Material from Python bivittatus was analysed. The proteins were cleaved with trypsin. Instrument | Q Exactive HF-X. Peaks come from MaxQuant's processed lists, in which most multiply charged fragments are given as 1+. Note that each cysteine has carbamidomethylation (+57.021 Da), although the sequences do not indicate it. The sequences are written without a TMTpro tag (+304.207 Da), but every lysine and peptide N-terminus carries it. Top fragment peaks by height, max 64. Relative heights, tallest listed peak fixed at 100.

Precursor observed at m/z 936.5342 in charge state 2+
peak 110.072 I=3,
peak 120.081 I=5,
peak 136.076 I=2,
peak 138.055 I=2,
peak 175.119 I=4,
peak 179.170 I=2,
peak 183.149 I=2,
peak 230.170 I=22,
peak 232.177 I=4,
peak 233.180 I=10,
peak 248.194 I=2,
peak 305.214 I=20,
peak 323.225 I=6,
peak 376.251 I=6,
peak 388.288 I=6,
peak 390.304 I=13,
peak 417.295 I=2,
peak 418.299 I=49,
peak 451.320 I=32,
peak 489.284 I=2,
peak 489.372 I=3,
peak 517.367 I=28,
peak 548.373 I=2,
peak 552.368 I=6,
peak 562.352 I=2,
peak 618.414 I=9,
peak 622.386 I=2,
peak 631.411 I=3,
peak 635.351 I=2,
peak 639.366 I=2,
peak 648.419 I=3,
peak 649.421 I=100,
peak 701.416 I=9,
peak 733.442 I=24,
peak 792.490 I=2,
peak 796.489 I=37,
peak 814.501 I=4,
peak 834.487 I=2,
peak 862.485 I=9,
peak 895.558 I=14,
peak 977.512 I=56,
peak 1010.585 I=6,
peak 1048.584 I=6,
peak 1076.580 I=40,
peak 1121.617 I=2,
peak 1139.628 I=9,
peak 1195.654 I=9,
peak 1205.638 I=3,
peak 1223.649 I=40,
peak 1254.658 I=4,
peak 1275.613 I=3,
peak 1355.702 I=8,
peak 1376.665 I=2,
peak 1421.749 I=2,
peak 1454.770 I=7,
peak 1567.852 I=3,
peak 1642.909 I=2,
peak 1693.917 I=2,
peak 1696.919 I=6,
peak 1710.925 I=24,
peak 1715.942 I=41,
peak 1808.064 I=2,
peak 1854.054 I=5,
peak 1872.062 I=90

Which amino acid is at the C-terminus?
The residue is lysine (K).

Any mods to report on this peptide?
No, none.

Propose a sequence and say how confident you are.
LVTDEDVFPTK - 99%

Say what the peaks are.
y1 451.320, y2 552.368, y3 649.421, y4 796.489, y5 895.558, y6 1010.585, y7 1139.628, y8 1254.658, y9 1355.702, y10 1454.770, b1 418.299, b2 517.367, b3 618.414, b4 733.442, b5 862.485, b6 977.512, b7 1076.580, b8 1223.649, b10 1421.749, y3-H2O 631.411, y7-H2O 1121.617, b8-H2O 1205.638, a1 390.304, a2 489.372, a5 834.487, a7 1048.584, a8 1195.654, precursor 1872.062, imm. F 120.081, cleaved tag 305.214

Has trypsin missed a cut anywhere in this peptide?
It has none.

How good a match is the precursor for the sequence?
Calc. m/z 936.5341, error +0.1 ppm.

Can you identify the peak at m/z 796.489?
m/z 796.489 corresponds to y4, i.e. the last 4 residues (FPTK), charge 1+.

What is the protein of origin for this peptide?
MOB kinase activator 2 (MOB2, A0A9F2QUB8), residues 152 to 162.